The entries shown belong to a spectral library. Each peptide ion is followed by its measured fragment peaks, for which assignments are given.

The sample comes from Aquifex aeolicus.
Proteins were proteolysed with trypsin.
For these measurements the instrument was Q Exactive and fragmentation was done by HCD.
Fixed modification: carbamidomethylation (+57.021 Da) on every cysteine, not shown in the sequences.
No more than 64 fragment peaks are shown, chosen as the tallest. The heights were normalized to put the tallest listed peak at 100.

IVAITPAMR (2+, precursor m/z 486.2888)
157.133 9 int AI-CO
158.092 3 y1-NH3+
159.076 8
171.113 9 int VA
171.150 4
175.119 13 y1+
183.112 3
185.129 6 int AI
185.165 52 a2+
187.071 4
187.144 2 int IT-CO
197.129 4 int IT-H2O
199.145 4
199.180 11
200.140 5
201.123 7
204.133 3
213.159 29 b2+
215.138 11 int IT
217.155 4
225.159 4
227.174 3
230.114 7
239.113 3
243.135 6
270.180 22
272.171 7
284.196 14 b3+
287.611 2
324.137 3
326.182 7
333.176 3
347.683 4
369.249 3
373.209 3
401.216 3
418.222 4
427.226 8
446.258 5
457.223 5 y4-NH3+
466.211 3
474.248 17 y4+
531.266 3
560.280 3
575.297 21 y5+
599.313 5
614.285 3
631.318 6
688.382 16 y6+
694.357 6
727.389 4
731.410 4
743.393 3
744.417 7
759.417 100 y7+
858.485 13 y8+
859.476 4
860.437 3
Reliability: firm, 99%

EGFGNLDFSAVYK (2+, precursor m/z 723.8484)
169.060 15 b2-H2O+
169.134 12
175.119 8
177.102 13 int GF-CO
185.092 14
187.071 27 b2+
187.143 9
197.128 11
199.071 13
201.124 10
203.103 19
205.097 10 int GF
213.087 22
215.139 12
217.134 8
231.097 20
244.165 30
288.134 28
292.165 8 y2-H2O+
298.175 10
306.145 8 a3+
310.176 68 y2+
316.129 29 b3-H2O+
319.140 19 int FGN
322.187 21
360.154 12
373.150 17 b4-H2O+
403.158 14
409.246 22 y3+
421.170 10 int DFSA
437.219 14
442.171 21
460.182 18
464.286 9
465.212 14
470.166 8
480.281 20 y4+
487.192 19 b5-H2O+
488.177 22 b5-NH3+
520.239 12
550.303 15
551.294 8
561.342 15
567.315 29 y5+
578.295 12
600.274 18 b6-H2O+
601.262 8 b6-NH3+
698.271 9
706.402 15
714.382 57 y6+
715.394 17
776.403 10
813.446 12
829.408 100 y7+
889.490 11
942.491 49 y8+
1017.535 8
1051.528 11
1056.534 28 y9+
1085.610 18
1096.531 13 y10-NH3+
1113.555 57 y10+
1150.604 10
1200.635 9
Reliability: firm, 99%

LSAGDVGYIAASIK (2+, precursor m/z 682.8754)
157.097 12
157.133 11
159.076 11
171.112 9
173.092 13
173.129 34 a2+
175.119 23
183.113 34 b2-H2O+
185.165 12
187.108 18
187.144 27
189.067 10
197.129 12
199.181 18
201.087 30
201.123 38 b2+
203.120 15
207.113 31
215.139 18
216.098 10 int SAG
227.176 12
235.108 29
243.134 14
244.093 17 int AGD
244.165 19 a3+
249.159 10
254.149 20 b3-H2O+
272.171 15
274.104 12
283.144 23
287.066 16
304.094 11
313.116 10
318.145 15
336.156 24
347.229 22 y3+
387.190 10
418.269 10 y4+
426.200 10 b5-H2O+
444.211 13 b5+
489.303 25 y5+
602.385 19 y6+
619.311 15
646.411 11
650.849 12
653.326 10
718.377 13
762.362 11
765.454 14 y7+
822.472 100 y8+
832.435 14
857.479 15
860.492 11
917.535 65
921.533 28 y9+
932.472 12
979.509 19
1030.612 25
1053.458 10
1054.450 11
1093.584 44 y11+
1131.659 25
1164.626 40 y12+
1251.655 18 y13+
Reliability: firm, 99%